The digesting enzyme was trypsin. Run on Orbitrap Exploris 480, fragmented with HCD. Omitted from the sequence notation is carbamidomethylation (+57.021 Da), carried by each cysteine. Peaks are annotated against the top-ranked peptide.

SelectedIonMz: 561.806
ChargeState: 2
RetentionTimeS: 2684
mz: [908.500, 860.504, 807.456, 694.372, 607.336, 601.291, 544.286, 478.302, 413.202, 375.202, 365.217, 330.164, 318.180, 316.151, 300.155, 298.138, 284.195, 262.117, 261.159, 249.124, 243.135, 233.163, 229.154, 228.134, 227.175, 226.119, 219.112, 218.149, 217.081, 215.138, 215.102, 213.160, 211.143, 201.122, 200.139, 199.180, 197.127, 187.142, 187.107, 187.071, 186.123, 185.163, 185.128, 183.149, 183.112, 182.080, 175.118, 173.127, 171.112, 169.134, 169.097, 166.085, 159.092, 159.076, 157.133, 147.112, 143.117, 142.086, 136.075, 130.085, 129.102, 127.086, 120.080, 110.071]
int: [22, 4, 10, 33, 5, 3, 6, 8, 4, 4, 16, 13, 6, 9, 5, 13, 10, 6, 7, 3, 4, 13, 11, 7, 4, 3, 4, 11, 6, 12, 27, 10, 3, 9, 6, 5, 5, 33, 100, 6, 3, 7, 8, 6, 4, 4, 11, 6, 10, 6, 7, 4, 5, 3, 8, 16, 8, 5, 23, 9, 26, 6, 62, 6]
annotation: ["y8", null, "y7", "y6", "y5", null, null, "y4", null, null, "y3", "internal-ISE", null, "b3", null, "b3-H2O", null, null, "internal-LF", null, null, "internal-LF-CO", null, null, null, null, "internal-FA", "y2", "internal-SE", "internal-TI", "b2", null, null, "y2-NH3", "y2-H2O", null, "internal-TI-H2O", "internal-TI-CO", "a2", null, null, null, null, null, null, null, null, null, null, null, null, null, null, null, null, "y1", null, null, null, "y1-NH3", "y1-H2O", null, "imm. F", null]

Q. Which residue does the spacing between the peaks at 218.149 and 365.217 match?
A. Peak-to-peak difference 147.068; matches phenylalanine (F), residue mass 147.068.

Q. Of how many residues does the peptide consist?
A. It contains 10 residues.

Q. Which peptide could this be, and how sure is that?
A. DVTISELFAK (confidence 99%)

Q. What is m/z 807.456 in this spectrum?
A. It is y7 at m/z 807.456: the last 7 residues (ISELFAK), charge 1+.

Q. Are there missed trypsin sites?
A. None were missed.